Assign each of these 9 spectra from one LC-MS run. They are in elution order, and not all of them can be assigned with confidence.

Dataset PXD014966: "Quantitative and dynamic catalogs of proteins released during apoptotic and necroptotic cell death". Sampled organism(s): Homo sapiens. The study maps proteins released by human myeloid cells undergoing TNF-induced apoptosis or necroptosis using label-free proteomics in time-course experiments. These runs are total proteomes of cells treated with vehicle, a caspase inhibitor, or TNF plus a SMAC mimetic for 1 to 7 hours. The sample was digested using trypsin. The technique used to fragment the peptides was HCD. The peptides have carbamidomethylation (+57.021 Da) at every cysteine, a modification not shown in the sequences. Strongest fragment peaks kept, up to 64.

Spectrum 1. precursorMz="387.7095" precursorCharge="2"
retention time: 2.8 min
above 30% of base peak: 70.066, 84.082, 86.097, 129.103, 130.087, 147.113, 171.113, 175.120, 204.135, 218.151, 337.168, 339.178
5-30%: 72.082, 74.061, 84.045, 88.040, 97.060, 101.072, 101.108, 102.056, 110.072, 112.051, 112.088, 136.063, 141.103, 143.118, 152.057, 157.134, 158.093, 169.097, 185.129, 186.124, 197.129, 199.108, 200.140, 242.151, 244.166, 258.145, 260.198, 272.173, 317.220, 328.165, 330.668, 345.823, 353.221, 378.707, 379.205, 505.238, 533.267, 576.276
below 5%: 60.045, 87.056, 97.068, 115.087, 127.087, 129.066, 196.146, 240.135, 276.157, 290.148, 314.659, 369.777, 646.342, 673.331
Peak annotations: 175.120 [y(1)], 533.267 [y(5)], 646.342 [y(6)], 242.151 [b(2)], 158.093 [y(1)-NH3], 101.072 [a(1)], 378.707 [parent-H2O^2], 74.061 [immonium T], 84.045 [immonium E-H2O], 86.097 [immonium L/I], 102.056 [immonium E], 112.088 [immonium R-NH3]
ID: QLTGAER
Est. probability: 0.55
Other contenders: n/a

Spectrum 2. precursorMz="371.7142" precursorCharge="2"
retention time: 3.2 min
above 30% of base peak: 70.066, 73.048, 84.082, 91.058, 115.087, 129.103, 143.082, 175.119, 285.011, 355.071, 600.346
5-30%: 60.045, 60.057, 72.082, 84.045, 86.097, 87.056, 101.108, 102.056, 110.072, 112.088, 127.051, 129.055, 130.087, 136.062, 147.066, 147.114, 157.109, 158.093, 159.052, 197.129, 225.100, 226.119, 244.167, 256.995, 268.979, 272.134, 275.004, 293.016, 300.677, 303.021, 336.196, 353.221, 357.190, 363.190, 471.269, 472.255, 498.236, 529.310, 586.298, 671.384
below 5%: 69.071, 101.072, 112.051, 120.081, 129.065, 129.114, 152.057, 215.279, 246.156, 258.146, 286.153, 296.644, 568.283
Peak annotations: 147.114 [y(1)], 244.167 [y(2)], 529.310 [y(4)], 600.346 [y(5)], 300.677 [y(5)^2], 671.384 [y(6)], 336.196 [y(6)^2], 143.082 [b(2)], 129.103 [y(1)-H2O], 130.087 [y(1)-NH3], 115.087 [a(2)], 357.190 [int. AER], 70.066 [immonium P], 84.045 [immonium E-H2O], 84.082 [immonium K-NH3], 101.108 [immonium K], 102.056 [immonium E], 112.088 [immonium R-NH3], 129.114 [immonium R]
ID: AAAERPK
Est. probability: 0.98
Other contenders: n/a
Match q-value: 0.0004; Species: Homo sapiens; Order taken from the database: E4-R5

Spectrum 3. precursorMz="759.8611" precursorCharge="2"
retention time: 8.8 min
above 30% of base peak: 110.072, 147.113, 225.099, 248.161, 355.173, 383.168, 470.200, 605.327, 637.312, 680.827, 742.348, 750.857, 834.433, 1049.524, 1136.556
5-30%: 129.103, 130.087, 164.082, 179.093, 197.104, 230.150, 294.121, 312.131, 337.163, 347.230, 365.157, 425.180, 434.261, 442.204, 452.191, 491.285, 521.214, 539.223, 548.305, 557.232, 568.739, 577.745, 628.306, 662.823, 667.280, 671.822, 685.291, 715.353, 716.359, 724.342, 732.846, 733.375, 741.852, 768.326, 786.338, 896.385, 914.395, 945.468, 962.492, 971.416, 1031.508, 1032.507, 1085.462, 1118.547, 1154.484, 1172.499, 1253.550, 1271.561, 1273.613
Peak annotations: 147.113 [y(1)], 248.161 [y(2)], 347.230 [y(3)], 434.261 [y(4)], 491.285 [y(5)], 548.305 [y(6)], 605.327 [y(7)], 834.433 [y(9)], 962.492 [y(10)], 1049.524 [y(11)], 1136.556 [y(12)], 1273.613 [y(13)], 637.312 [y(13)^2], 680.827 [y(14)^2], 724.342 [y(15)^2], 383.168 [b(4)], 470.200 [b(5)], 557.232 [b(6)], 685.291 [b(7)], 786.338 [b(8)], 914.395 [b(9)], 971.416 [b(10)], 1085.462 [b(12)], 1172.499 [b(13)], 1271.561 [b(14)], 129.103 [y(1)-H2O], 130.087 [y(1)-NH3], 230.150 [y(2)-H2O], 716.359 [y(8)-NH3], 945.468 [y(10)-NH3], 1031.508 [y(11)-H2O], 1118.547 [y(12)-H2O], 628.306 [y(13)-H2O^2], 671.822 [y(14)-H2O^2], 365.157 [b(4)-H2O], 452.191 [b(5)-H2O], 539.223 [b(6)-H2O], 667.280 [b(7)-H2O], 768.326 [b(8)-H2O], 896.385 [b(9)-H2O], 1154.484 [b(13)-H2O], 577.745 [b(13)-H2O^2], 1253.550 [b(14)-H2O], 355.173 [a(4)], 442.204 [a(5)], 750.857 [parent-H2O^2], 197.104 [int. SH-CO], 225.099 [int. SH], 294.121 [int. SSH-H2O], 312.131 [int. SSH], 110.072 [immonium H], 1032.507 [y(11)-H2O isotope]
ID: ASSHSSQTQGGGSVTK
Est. probability: 0.99
Other contenders: n/a
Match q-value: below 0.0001; Species: Homo sapiens; Order taken from the database: none

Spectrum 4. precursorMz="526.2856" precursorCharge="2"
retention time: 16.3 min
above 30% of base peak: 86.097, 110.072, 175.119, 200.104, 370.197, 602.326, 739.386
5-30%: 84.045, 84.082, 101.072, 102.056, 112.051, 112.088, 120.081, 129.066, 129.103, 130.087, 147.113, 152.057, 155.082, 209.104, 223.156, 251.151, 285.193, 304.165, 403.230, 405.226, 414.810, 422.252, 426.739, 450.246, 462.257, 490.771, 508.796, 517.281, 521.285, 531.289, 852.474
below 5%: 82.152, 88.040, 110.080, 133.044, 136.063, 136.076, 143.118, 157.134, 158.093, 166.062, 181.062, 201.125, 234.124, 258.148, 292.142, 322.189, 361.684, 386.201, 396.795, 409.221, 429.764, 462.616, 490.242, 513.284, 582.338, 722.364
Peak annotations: 175.119 [y(1)], 304.165 [y(2)], 403.230 [y(3)], 531.289 [y(4)], 602.326 [y(5)], 739.386 [y(6)], 370.197 [y(6)^2], 852.474 [y(7)], 426.739 [y(7)^2], 462.257 [y(8)^2], 490.771 [y(9)^2], 129.066 [b(2)], 200.104 [b(3)], 450.246 [b(5)], 521.285 [b(6)], 158.093 [y(1)-NH3], 386.201 [y(3)-NH3], 513.284 [y(4)-H2O], 722.364 [y(6)-NH3], 361.684 [y(6)-NH3^2], 101.072 [a(2)], 422.252 [a(5)], 517.281 [parent-H2O^2], 209.104 [int. HA], 223.156 [int. LH-CO], 251.151 [int. LH], 322.189 [int. ALH], 84.045 [immonium E-H2O], 86.097 [immonium L/I], 102.056 [immonium E], 110.072 [immonium H], 112.088 [immonium R-NH3]
ID: AGALHAQVER
Est. probability: 0.99
Other contenders: n/a
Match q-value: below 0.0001; Species: Homo sapiens; Order taken from the database: none

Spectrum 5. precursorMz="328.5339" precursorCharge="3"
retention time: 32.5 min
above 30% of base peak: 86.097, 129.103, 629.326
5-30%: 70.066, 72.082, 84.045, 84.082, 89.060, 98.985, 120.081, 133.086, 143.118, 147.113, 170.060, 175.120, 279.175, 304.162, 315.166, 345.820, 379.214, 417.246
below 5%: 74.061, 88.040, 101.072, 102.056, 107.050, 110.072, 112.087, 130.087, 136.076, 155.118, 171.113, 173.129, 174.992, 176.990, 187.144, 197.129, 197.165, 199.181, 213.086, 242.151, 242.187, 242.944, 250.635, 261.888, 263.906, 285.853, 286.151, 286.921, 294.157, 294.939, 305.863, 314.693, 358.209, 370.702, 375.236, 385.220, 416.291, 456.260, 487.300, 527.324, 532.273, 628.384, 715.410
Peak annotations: 175.120 [y(1)], 304.162 [y(2)], 417.246 [y(3)], 532.273 [y(4)], 629.326 [y(5)], 315.166 [y(5)^2], 379.214 [y(6)^2], 286.151 [y(2)-H2O], 370.702 [y(6)-NH3^2], 199.181 [a(2)], 213.086 [int. PD], 242.187 [int. LK], 70.066 [immonium P], 84.045 [immonium E-H2O], 84.082 [immonium K-NH3], 86.097 [immonium L/I], 88.040 [immonium D], 102.056 [immonium E], 112.087 [immonium R-NH3]
ID: LLKPDIER
Est. probability: 0.99
Other contenders: n/a
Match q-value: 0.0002; Species: Homo sapiens; Order taken from the database: none

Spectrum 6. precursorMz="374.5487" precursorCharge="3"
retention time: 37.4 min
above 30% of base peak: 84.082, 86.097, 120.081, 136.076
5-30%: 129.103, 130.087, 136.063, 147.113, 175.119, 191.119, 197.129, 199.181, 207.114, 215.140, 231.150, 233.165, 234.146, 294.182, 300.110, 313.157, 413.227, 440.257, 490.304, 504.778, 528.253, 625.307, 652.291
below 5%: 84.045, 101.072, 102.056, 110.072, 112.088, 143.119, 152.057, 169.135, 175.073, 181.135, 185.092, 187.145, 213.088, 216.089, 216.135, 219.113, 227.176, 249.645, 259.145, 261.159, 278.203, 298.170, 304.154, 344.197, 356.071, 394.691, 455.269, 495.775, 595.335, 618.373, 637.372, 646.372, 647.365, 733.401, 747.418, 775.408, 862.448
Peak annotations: 147.113 [y(1)], 234.146 [y(2)], 440.257 [y(8)^2], 504.778 [y(9)^2], 775.408 [b(7)], 129.103 [y(1)-H2O], 130.087 [y(1)-NH3], 216.135 [y(2)-H2O], 495.775 [y(9)-H2O^2], 215.140 [a(2)], 747.418 [a(7)], 84.045 [immonium E-H2O], 84.082 [immonium K-NH3], 86.097 [immonium L/I], 102.056 [immonium E], 112.088 [immonium R-NH3], 120.081 [immonium F]
ID: IEAFRASLSK
Est. probability: 0.99
Other contenders: n/a
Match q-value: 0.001; Order taken from the database: A3-S7

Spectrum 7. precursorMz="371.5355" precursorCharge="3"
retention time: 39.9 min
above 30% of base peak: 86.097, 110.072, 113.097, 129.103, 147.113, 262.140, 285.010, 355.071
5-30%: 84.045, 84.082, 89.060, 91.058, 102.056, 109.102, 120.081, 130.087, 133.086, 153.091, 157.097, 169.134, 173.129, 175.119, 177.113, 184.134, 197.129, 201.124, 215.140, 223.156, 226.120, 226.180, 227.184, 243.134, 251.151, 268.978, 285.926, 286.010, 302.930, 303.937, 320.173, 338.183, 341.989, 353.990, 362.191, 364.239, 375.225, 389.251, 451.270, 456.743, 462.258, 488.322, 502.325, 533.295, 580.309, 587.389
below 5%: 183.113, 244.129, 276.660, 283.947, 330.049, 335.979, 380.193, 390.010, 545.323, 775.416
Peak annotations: 147.113 [y(1)], 262.140 [y(2)], 375.225 [y(3)], 462.258 [y(4)], 533.295 [y(5)], 775.416 [y(7)], 456.743 [y(8)^2], 201.124 [b(2)], 338.183 [b(3)], 451.270 [b(4)], 580.309 [b(5)], 129.103 [y(1)-H2O], 130.087 [y(1)-NH3], 244.129 [y(2)-H2O], 183.113 [b(2)-H2O], 320.173 [b(3)-H2O], 173.129 [a(2)], 380.193 [int. HLE], 84.045 [immonium E-H2O], 84.082 [immonium K-NH3], 86.097 [immonium L/I], 102.056 [immonium E], 110.072 [immonium H]
ID: SLHLEASLDK
Est. probability: 0.99
Other contenders: n/a
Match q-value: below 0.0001; Species: Homo sapiens; Order taken from the database: S1-L2

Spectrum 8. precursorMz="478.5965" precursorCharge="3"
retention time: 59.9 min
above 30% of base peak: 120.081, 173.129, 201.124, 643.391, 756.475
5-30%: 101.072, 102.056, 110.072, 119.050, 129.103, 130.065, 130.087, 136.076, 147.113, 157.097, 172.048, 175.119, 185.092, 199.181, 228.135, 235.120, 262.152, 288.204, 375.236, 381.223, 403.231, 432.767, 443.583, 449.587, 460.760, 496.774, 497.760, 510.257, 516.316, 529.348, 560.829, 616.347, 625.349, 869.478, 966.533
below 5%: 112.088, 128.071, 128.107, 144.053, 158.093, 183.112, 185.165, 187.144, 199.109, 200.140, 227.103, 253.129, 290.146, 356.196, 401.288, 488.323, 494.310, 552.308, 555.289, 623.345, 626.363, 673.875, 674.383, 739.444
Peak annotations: 147.113 [y(1)], 381.223 [y(3)], 494.310 [y(4)], 560.829 [y(9)^2], 625.349 [y(10)^2], 673.875 [y(11)^2], 449.587 [y(11)^3], 185.092 [b(2)], 129.103 [y(1)-H2O], 130.087 [y(1)-NH3], 552.308 [y(9)-NH3^2], 616.347 [y(10)-H2O^2], 157.097 [a(2)], 102.056 [immonium E], 110.072 [immonium H], 112.088 [immonium R-NH3], 674.383 [y(11)^2 isotope]
ID: SPEDLERLLPHK
Est. probability: 0.99
Other contenders: n/a
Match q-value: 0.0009; Species: Homo sapiens; Order taken from the database: D4-L8, P10-H11
Likely interfering peptide: TVLNQILR/2 at m/z 478.80, with 175.119 [y(1)], 201.124 [b(2)], 288.204 [y(2)], 401.288 [y(3)], 529.348 [y(4)], 643.391 [y(5)], 756.475 [y(6)]

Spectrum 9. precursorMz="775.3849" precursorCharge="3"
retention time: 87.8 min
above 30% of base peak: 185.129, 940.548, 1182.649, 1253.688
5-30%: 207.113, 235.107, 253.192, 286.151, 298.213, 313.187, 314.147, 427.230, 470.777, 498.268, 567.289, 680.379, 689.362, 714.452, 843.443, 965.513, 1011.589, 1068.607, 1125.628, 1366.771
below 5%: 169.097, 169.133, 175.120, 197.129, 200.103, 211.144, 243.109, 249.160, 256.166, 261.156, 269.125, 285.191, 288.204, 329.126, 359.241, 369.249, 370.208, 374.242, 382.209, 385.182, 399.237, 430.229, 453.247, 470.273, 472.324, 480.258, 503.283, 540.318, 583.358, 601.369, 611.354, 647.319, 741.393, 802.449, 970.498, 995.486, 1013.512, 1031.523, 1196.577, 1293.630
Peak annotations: 261.156 [y(2)], 374.242 [y(3)], 503.283 [y(4)], 689.362 [y(5)], 802.449 [y(6)], 965.513 [y(7)], 1196.577 [y(9)], 1293.630 [y(10)], 647.319 [y(10)^2], 567.289 [b(6)], 680.379 [b(7)], 843.443 [b(8)], 1031.523 [b(10)], 1013.512 [b(10)-H2O]
ID: GSSVHVLYSTPACYLWELNK
Est. probability: 0.90
Other contenders: n/a
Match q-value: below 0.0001; Species: Homo sapiens; Order taken from the database: G1-V6, S9-T10, A12-C13, N19-K20
Likely interfering peptide: ALIAGGGAPEIELALR/2 at m/z 775.95, with 175.120 [y(1)], 185.129 [b(2)], 288.204 [y(2)], 298.213 [b(3)], 359.241 [y(3)], 369.249 [b(4)], 472.324 [y(4)], 540.318 [b(7)], 601.369 [y(5)], 611.354 [b(8)], 714.452 [y(6)], 940.548 [y(8)], 1011.589 [y(9)], 1068.607 [y(10)], 1125.628 [y(11)], 1182.649 [y(12)], 1253.688 [y(13)], 1366.771 [y(14)]